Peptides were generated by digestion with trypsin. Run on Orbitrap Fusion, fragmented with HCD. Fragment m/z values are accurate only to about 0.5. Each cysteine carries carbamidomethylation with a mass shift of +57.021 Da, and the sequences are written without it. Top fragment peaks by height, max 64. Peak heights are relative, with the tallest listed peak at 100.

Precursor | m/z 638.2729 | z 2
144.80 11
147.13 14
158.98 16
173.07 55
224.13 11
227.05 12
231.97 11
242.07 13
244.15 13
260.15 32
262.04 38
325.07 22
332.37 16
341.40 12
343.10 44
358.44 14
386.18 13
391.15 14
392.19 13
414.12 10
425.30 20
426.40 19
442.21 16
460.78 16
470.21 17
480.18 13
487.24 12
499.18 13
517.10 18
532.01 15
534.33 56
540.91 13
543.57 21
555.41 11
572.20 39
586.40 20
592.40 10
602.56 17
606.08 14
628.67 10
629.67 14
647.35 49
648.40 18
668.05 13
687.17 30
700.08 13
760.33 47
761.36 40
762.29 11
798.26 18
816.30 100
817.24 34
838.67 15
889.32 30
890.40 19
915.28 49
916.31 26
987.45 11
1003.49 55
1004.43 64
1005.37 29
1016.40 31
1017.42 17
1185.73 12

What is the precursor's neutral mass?
The calculation (m/z − 1.00728) × 2 returns 1274.531 Da.

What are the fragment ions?
y1 = 147.13, y2 = 262.04, y3 = 425.30, y4 = 572.20, y5 = 687.17, y6 = 816.30, y7 = 915.28, y8 = 1016.40, b2 = 173.07, b3 = 260.15, y2-H2O = 244.15, y6-H2O = 798.26, b3-H2O = 242.07, b4-H2O = 343.10, b5-H2O = 442.21, a3 = 231.97, y6 13C = 817.24, y7 13C = 916.31, y8 13C = 1017.42

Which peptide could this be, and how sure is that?
DGSTVEDFYDK (0.99)